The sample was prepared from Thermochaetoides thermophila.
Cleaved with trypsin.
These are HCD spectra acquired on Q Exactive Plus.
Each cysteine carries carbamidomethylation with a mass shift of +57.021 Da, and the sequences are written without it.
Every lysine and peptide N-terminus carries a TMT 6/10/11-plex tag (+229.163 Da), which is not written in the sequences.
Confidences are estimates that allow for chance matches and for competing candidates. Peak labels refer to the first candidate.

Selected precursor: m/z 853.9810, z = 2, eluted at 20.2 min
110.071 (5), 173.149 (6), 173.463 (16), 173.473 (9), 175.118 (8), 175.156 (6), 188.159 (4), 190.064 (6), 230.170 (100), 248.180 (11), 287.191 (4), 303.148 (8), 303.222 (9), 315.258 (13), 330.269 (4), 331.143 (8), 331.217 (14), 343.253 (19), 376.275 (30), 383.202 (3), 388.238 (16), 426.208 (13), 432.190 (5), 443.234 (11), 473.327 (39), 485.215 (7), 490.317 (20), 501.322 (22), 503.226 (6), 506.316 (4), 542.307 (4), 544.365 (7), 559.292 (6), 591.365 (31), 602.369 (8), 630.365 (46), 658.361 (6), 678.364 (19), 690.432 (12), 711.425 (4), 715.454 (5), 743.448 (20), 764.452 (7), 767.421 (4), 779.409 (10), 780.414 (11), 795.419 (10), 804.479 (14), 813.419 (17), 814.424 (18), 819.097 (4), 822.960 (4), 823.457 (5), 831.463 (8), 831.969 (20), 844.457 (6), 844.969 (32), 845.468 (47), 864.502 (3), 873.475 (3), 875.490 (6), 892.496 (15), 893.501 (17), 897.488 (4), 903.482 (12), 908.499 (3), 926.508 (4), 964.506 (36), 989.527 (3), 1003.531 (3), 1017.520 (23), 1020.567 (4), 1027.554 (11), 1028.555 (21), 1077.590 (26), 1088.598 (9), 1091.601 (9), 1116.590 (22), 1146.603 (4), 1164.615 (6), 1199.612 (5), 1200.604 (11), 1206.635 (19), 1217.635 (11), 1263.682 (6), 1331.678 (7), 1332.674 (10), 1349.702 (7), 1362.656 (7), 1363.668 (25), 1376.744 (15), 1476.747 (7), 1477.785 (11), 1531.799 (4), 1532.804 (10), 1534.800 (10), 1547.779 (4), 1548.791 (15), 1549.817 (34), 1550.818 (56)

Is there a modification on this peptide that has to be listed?
No, there is none to report.

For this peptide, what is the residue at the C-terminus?
K, lysine.

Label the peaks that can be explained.
230.170 cleaved tag, 303.222 a1, 331.217 b1, 376.275 y1, 388.238 b2, 473.327 a3, 490.317 y2, 501.322 b3, 591.365 y3, 602.369 a4, 630.365 b4, 690.432 y4, 715.454 a5, 743.448 b5, 804.479 y5, 844.969 prec-H2O^2, 845.468 prec-NH3^2, 875.490 a6, 903.482 b6, 964.506 y6, 989.527 a7, 1017.520 b7, 1077.590 y7, 1088.598 a8, 1116.590 b8, 1200.604 b9-NH3, 1206.635 y8, 1217.635 b9, 1331.678 b10, 1332.674 b10 isotope, 1376.744 y10

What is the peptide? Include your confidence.
TGIEICNVTNK 0.99

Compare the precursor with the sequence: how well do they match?
Calculated m/z: 853.9792; error: +2.1 ppm.

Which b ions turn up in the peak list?
b1, b2, b3, b4, b5, b6, b7, b8, b9 and b10.